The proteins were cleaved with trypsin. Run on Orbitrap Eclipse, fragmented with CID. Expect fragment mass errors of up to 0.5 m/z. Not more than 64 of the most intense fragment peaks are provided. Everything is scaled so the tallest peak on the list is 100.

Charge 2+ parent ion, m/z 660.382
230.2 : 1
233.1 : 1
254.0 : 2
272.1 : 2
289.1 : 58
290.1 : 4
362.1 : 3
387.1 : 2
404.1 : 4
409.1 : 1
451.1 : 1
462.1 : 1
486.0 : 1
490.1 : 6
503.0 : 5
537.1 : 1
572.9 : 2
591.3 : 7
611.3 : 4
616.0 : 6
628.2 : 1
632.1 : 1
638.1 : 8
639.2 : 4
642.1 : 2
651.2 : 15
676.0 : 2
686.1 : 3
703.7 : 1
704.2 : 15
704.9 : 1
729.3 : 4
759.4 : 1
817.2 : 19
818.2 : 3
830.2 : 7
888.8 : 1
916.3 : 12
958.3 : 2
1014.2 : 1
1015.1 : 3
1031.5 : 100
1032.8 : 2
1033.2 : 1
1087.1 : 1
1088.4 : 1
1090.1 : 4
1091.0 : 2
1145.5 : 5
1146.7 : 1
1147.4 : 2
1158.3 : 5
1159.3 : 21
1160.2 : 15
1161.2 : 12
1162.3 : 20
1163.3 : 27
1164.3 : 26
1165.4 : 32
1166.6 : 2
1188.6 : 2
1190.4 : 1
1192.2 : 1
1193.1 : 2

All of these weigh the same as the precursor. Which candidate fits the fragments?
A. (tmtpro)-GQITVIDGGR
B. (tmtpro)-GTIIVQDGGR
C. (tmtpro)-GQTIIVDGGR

C fits best.

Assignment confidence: confident, 99%
Annotated peaks: 272.1: y3-NH3 | 289.1: y3 | 362.1: b1 | 404.1: y4 | 490.1: b2 | 503.0: y5 | 591.3: b3 | 616.0: y6 | 651.2: parent-H2O 2+ | 686.1: b4-H2O | 704.2: b4 | 729.3: y7 | 817.2: b5 | 818.2: b5 M+1 | 830.2: y8 | 916.3: b6 | 958.3: y9 | 1031.5: b7 | 1145.5: b9